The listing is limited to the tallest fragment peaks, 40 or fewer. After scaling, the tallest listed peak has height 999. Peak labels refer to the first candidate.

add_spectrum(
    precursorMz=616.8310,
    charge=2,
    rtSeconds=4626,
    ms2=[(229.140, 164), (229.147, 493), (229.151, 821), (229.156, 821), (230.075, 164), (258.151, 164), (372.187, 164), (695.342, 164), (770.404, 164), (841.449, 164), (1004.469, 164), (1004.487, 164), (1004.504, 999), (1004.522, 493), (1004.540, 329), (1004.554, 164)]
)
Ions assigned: y2 = 229.156, b4 = 372.187, b8 = 770.404, b9 = 841.449, b10 = 1004.504
Assignment: KEGGLGDLAYPL (strong)
Chemical formula: C56H89N13O18 | Precursor error: +2.1 ppm | Observed mass: 1231.647 Da

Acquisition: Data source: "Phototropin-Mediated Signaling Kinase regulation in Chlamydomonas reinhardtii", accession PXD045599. The sample originates from Chlamydomonas reinhardtii. The proteins were cleaved with trypsin. Acquired on TripleTOF 5600.